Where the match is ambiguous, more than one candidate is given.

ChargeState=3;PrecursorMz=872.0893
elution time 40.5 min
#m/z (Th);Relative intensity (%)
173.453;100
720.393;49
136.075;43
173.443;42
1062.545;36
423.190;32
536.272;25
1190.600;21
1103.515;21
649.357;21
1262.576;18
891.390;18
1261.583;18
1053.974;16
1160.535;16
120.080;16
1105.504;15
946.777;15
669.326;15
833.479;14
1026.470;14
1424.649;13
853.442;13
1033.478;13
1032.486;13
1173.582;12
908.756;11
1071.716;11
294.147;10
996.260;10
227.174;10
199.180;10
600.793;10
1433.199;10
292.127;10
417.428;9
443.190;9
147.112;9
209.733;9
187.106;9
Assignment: IIFHENYN[Deamidated]AGTYQNDIALIEM[Oxidation]K (55%); else IIFHEN[Deamidated]YNAGTYQNDIALIEM[Oxidation]K (40%)
The fragments leave the site open.
Observed mass: 2613.246 Da
Peak labels, taking the likeliest candidate:
120.080	immonium F
136.075	immonium Y
147.112	y1
199.180	a2
227.174	b2
292.127	YQ internal
294.147	y2
423.190	y3
536.272	y4
649.357	y5
720.393	y6
833.479	y7
891.390	b15²⁺
1032.486	b8
1062.545	y9
1103.515	b9
1160.535	b10
1173.582	y10-NH3
1190.600	y10
1261.583	b11
1424.649	b12

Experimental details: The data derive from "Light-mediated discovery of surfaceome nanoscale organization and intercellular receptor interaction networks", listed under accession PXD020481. Sample details: organism: Homo sapiens; material: purified holo-transferrin coupled to thiorhodamine singlet oxygen generator; biocytin-hydrazide: none; method: nanoLC reversed phase C18, Orbitrap Fusion Lumos, data-dependent acquisition. Cleaved with trypsin. Ions fragmented via HCD.